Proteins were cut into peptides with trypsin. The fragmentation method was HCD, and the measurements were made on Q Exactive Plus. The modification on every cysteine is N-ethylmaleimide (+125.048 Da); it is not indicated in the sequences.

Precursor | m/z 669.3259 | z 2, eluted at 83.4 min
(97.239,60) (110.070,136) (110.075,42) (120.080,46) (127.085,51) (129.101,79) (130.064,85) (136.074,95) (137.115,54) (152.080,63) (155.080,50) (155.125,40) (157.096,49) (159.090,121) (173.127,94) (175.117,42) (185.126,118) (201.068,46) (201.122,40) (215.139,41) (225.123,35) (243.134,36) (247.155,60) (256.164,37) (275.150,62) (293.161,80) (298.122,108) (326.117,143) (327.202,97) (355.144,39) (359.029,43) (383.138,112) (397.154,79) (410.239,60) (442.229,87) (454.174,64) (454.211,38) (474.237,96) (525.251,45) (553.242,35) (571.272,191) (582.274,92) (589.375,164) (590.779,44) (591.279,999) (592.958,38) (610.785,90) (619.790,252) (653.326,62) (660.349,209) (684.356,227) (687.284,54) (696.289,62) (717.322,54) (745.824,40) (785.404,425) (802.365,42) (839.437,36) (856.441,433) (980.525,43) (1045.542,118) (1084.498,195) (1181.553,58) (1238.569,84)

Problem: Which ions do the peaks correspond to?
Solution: 185.126 y1 | 256.164 y2 | 327.202 y3 | 442.229 y4 | 571.272 y5 | 684.356 y6 | 785.404 y7 | 856.441 y8 | 1084.498 y9 | 1181.553 y10 | 591.279 y10++ | 1238.569 y11 | 619.790 y11++ | 157.096 b2 | 553.242 b5 | 582.274 y10-H2O++ | 610.785 y11-H2O++ | 129.101 a2 | 525.251 a5 | 127.085 internal GP-CO | 155.080 internal GP | 215.139 internal TL | 225.123 internal LE-H2O | 243.134 internal LE | 298.122 internal PC-CO | 326.117 internal PC | 383.138 internal GPC | 397.154 internal PCA | 454.174 internal GPCA

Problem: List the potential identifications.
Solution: VGPCATLEDAAR(+10.01) (high, 99%)

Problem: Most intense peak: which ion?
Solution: m/z 591.279 is y10++: the last 10 residues (PCATLEDAAR), charge 2+.